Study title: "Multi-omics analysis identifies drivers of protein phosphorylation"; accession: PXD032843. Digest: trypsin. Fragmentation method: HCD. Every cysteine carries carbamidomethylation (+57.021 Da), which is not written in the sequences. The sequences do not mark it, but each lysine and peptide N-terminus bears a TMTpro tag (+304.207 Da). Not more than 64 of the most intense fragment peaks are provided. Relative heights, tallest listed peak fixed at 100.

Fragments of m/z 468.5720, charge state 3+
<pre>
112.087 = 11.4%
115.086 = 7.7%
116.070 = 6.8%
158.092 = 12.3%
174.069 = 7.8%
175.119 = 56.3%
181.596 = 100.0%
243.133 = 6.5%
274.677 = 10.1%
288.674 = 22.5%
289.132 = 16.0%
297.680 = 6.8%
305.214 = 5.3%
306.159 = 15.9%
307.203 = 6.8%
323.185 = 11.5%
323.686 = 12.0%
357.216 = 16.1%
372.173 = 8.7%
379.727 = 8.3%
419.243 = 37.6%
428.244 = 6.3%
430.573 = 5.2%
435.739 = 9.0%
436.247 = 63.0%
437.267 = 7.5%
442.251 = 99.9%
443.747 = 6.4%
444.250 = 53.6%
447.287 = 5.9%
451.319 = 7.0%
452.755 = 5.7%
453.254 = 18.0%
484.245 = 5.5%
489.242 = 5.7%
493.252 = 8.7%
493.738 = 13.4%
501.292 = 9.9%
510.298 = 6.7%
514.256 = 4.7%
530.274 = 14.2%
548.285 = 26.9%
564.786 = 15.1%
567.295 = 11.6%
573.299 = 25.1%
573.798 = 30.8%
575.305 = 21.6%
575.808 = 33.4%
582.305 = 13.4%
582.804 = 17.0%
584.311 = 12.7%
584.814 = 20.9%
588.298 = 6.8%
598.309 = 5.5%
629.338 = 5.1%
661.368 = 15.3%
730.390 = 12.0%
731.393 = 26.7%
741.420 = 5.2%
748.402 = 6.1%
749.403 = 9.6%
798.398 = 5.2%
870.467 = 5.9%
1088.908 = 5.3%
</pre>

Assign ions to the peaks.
[(175.119, "y1"), (444.250, "b5-H3PO4(2+)"), (419.243, "y3"), (548.285, "y4"), (288.674, "b2(2+)"), (289.132, "y2-NH3"), (306.159, "y2"), (661.368, "y5"), (530.274, "y4-H2O"), (158.092, "y1-NH3"), (730.390, "y6-H3PO4"), (323.185, "b3-H3PO4(2+)"), (112.087, "imm(R-NH3)"), (372.173, "b3(2+)"), (379.727, "b4-H3PO4(2+)"), (443.747, "y7-H3PO4(2+)"), (305.214, "whole tag")]

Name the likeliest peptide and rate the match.
DRS[Phospho]LEIMR
Match confidence: 0.99
Could also be: none

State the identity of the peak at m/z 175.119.
That's y1 at m/z 175.119, in other words the last residue (R), charge 1+.

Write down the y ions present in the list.
y1, y2, y3, y4 and y5.

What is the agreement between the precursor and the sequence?
The theoretical value, m/z 468.5728, yields a relative error of -1.6 ppm.